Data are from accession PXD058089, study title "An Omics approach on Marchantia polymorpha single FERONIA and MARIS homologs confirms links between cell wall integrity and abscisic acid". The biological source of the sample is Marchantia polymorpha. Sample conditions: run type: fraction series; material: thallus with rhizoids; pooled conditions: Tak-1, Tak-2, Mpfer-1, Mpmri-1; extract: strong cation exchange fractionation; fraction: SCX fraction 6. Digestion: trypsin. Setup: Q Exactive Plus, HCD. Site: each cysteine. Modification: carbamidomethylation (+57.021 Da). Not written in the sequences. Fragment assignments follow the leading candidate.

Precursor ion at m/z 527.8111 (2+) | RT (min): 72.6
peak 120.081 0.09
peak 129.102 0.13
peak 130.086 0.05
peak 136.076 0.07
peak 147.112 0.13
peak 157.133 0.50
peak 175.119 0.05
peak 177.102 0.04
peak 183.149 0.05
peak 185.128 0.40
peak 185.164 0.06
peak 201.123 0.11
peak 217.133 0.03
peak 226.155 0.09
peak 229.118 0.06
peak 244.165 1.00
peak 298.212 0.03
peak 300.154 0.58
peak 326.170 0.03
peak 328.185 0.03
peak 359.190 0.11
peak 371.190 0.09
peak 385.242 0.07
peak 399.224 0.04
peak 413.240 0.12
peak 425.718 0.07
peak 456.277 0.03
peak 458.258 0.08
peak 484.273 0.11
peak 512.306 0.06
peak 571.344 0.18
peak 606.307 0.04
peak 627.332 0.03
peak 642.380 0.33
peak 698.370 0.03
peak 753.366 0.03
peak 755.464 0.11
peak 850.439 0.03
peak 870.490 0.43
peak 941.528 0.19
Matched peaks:
129.102	y(1)-H2O
130.086	y(1)-NH3
147.112	y(1)
157.133	a(2)
185.128	b(2)
201.123	internal DL-CO
226.155	y(2)-H2O
229.118	internal DL
244.165	y(2)
298.212	internal LAL
300.154	b(3)
328.185	internal LVD
359.190	y(3)
371.190	internal ADLA
385.242	a(4)
399.224	internal ALVD
413.240	b(4)
456.277	a(5)
458.258	y(4)
484.273	b(5)
571.344	y(5)
642.380	y(6)
755.464	y(7)
870.490	y(8)
941.528	y(9)
Best match: LADLALVDPK
Assignment confidence: very high
Other candidates: n/a
Monoisotopic mass: 1053.6070 Da; Explained intensity: 88%; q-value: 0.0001; Protein: BZIP domain-containing protein (AXG93_942s1220, A0A176WBM1); Location: 626-635; Taxon: Marchantia polymorpha; Measured neutral mass: 1053.608 Da; Stretches of unproven order: none